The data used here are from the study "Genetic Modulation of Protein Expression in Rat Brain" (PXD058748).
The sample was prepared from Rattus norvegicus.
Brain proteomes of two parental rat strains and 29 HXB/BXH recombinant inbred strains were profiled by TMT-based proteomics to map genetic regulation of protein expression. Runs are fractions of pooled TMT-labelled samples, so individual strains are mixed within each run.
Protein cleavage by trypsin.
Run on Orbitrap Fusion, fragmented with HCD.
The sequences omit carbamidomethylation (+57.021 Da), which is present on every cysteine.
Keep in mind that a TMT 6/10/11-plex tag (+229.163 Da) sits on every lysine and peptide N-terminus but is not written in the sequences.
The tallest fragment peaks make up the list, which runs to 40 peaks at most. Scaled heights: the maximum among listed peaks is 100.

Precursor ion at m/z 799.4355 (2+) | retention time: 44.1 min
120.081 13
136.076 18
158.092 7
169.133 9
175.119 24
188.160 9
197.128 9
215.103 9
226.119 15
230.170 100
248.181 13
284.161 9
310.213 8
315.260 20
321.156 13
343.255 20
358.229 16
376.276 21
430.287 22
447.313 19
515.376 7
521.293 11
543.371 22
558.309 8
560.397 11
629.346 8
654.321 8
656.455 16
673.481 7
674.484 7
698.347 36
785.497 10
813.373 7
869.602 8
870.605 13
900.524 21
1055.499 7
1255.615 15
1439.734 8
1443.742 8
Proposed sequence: ISLLEDTTSAYR - high
Mods: only the fixed ones; Formula: C67[13C]4H117N16[15N]O24; Calculated mass: 1596.8562 Da; Cleavages seen: 7 of 11; Observed mass: 1596.856 Da; Order taken from the database: T7-Y11
Assigned peaks:
imm Y	136.076
y1-NH3+	158.092
y1+	175.119
intact tag	230.170
a1+	315.260
y2-NH3+	321.156
b1+	343.255
b2+	430.287
a3+	515.376
b3+	543.371
b4+	656.455
y6+	698.347
b5+	785.497
y7+	813.373
b6+	900.524
y9+	1055.499
y11+	1255.615